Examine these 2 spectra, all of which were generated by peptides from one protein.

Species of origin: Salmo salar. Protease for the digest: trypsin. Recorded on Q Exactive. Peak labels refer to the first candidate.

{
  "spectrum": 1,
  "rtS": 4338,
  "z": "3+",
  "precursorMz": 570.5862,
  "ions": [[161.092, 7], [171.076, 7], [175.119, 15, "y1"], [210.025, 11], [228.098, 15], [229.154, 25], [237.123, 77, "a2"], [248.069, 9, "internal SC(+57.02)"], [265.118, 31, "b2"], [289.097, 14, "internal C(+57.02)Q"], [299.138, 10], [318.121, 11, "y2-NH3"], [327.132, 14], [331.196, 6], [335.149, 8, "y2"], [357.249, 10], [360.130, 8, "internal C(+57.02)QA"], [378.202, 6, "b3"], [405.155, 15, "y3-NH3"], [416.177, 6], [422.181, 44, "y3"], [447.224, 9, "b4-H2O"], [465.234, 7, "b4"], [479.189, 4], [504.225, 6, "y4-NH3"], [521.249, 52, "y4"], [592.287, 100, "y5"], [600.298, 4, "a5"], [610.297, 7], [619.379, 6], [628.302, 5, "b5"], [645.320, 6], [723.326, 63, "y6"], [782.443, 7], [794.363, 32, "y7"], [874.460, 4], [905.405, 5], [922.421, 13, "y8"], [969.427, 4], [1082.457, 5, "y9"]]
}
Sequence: TYLSYC(+57.02)QAMAVSC(+57.02)R
Certainty: 0.99
Alternative assignments: none found

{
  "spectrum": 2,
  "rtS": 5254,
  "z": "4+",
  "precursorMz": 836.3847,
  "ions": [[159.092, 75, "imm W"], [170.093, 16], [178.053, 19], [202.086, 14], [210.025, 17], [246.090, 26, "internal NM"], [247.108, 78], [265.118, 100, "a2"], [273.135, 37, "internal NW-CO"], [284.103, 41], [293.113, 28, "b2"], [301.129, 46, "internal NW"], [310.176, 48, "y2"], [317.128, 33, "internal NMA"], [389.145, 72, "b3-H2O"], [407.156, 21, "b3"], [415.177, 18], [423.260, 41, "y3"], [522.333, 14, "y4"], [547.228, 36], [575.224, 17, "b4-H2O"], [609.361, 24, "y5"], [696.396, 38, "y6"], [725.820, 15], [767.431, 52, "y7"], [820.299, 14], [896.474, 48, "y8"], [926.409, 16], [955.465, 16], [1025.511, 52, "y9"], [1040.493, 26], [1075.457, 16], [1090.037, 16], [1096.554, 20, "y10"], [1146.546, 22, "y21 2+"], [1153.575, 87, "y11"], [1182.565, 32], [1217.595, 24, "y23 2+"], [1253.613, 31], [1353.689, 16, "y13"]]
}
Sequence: EYNWNMAAANVAC(+57.02)HDKNSLGAEEASSVLYK
Certainty: 0.99
Alternative assignments: none found

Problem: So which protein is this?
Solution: LOW QUALITY PROTEIN: complement factor I (cfi, A0ABM3EF61).

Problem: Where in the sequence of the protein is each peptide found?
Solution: TYLSYCQAMAVSCR (159-172), EYNWNMAAANVACHDKNSLGAEEASSVLYK (231-260).

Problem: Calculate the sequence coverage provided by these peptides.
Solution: 6% of the sequence (44 out of 687 residues).